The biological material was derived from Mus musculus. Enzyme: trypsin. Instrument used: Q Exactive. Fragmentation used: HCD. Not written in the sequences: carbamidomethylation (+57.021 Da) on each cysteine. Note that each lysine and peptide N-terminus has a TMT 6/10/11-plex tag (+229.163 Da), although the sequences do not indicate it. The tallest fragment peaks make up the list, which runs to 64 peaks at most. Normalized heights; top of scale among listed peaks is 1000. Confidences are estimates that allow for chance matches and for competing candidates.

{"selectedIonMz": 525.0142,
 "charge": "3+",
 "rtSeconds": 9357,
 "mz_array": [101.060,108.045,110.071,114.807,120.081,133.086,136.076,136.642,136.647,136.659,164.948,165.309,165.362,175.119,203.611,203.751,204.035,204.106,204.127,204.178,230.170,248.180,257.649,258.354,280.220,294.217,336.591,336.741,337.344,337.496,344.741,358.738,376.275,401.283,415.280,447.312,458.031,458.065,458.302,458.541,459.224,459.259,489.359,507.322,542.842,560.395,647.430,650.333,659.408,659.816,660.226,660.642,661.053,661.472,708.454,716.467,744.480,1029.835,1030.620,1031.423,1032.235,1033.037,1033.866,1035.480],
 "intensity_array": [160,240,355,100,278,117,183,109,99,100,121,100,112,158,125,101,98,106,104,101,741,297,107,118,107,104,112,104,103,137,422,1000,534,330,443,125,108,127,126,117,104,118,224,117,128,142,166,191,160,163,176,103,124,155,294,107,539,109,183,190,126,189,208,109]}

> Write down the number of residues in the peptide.
It has 8 residues.

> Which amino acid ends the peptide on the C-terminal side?
That is lysine (K).

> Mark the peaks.
230.170 (tag ion), 294.217 (b1 2+), 358.738 (b2 2+), 376.275 (y1), 415.280 (b3 2+), 489.359 (y2), 507.322 (b5 2+), 542.842 (b6 2+), 560.395 (y3), 647.430 (y4), 716.467 (b2), 744.480 (y5)

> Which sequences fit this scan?
KELPSALK
Assignment confidence: near certain, 99%

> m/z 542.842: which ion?
Assignment for m/z 542.842: b6 2+, i.e. the first 6 residues (KELPSA), charge 2+.

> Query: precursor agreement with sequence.
Theoretical m/z = 525.0146, thus error = -0.7 ppm.